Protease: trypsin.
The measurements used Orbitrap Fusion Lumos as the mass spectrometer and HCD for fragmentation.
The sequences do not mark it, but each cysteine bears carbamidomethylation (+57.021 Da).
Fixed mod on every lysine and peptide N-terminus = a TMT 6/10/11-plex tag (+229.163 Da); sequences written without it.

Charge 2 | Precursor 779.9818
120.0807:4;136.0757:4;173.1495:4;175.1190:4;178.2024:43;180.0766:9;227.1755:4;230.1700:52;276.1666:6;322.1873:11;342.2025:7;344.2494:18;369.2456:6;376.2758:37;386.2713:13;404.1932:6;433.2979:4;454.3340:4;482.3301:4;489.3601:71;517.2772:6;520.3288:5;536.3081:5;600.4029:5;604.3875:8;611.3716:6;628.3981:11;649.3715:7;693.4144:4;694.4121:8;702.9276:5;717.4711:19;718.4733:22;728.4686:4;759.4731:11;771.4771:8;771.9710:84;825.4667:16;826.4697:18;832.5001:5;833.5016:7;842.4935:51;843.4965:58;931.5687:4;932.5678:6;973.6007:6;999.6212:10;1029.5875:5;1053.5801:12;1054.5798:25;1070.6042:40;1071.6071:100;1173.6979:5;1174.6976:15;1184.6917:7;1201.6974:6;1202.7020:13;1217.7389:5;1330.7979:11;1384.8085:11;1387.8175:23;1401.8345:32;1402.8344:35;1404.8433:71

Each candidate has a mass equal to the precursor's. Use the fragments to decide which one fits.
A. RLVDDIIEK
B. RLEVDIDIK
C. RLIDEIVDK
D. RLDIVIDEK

Candidate B.

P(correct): 99%
Assigned peaks: 230.1700 (cleaved tag) | 342.2025 (internal-LEV) | 376.2758 (y1) | 386.2713 (b1) | 482.3301 (b2-NH3) | 489.3601 (y2) | 600.4029 (a3) | 604.3875 (y3) | 611.3716 (b3-NH3) | 628.3981 (b3) | 717.4711 (y4) | 825.4667 (b5-NH3) | 832.5001 (y5) | 842.4935 (b5) | 931.5687 (y6) | 1053.5801 (b7-NH3) | 1070.6042 (b7) | 1173.6979 (y8)